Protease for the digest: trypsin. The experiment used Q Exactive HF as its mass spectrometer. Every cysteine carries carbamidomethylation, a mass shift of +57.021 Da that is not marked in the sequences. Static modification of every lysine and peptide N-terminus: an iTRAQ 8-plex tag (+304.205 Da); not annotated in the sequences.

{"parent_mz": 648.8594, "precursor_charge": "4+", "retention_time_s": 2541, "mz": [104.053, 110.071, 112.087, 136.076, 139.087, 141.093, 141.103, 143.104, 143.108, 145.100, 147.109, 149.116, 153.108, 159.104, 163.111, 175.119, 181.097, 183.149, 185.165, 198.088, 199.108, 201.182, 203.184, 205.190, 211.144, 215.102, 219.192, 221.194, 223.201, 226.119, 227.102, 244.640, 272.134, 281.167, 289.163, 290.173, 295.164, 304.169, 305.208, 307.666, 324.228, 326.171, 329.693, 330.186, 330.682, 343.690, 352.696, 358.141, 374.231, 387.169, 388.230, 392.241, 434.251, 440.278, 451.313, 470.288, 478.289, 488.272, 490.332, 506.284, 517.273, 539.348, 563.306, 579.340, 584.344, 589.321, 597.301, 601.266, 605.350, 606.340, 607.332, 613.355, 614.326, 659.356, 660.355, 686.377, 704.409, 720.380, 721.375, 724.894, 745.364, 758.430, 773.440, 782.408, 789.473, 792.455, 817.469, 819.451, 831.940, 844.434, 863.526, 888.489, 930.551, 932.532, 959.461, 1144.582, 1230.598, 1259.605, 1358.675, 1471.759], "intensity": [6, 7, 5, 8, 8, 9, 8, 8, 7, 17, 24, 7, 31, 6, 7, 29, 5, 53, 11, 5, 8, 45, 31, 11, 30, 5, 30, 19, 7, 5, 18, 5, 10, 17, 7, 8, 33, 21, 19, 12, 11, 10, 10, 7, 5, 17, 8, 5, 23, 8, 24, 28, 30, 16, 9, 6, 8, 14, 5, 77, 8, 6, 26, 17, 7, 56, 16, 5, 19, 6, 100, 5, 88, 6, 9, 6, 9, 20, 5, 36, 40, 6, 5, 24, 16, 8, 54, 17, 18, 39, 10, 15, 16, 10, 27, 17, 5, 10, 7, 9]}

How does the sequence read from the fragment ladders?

The precursor at m/z 648.8594, charge 4+, has a neutral mass of 2591.408 Da.

Starting from water plus a proton (19.018), the y series reads from the C-terminus:
y1 175.119: +156.101 = R
y2 289.163: +114.044 = N
y3 388.230: +99.067 = V
y4 517.273: +129.043 = E
y5 614.326: +97.053 = P
y6 745.364: +131.038 = M
y7 844.434: +99.070 = V
y8 959.461: +115.027 = D
Gap from the last y ion to MH+: 1632.95 = a gap that this step does not resolve

Stepping through the b ions from the N-terminus, beginning from a proton (1.007):
b1 392.241: +391.234 = S with the terminal +304.21
b2 506.284: +114.043 = N
b3 607.332: +101.048 = T
b5 817.469: +210.137 = a mass that would fit L/I + P
b6 930.551: +113.082 = L/I

Joining the ladders at b 930.551 and y 959.461: 703.41 = a gap that this step does not resolve

Putting the steps together: SNT<gap 210.137>L<gap 703.41>DVMPEVNR. This is not a full sequence. Each L may be isoleucine.

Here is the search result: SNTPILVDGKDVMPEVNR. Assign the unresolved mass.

210.137 Da is PI, whose residues add up to 210.137.
703.41 Da is VDGK(itraq8), whose residues add up to 703.417.
Peptide mass: 2591.420 Da (calculated).

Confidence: 99%
What each peak is: Imm-M (104.053), Imm-R-NH3 (112.087), y1 (175.119), int(TP-H2O) (181.097), int(PI-CO) (183.149), int(TP) (199.108), int(PI) (211.144), int(VD) (215.102), int(PE) (227.102), y2-NH3 (272.134), y2 (289.163), y5++ (307.666), int(PIL) (324.228), int(PEV) (326.171), int(MPE) (358.141), y3 (388.230), b1 (392.241), a2 (478.289), b2-H2O (488.272), int(GK) (490.332), b2 (506.284), y4 (517.273), a3 (579.340), b3-H2O (589.321), y5-NH3 (597.301), b3 (607.332), y5 (614.326), b4-H2O (686.377), int(DGKD) (720.380), y10++ (724.894), y6 (745.364), y11++ (782.408), a5 (789.473), b5 (817.469), y12++ (831.940), y7 (844.434), y13++ (888.489), b6 (930.551), y8 (959.461)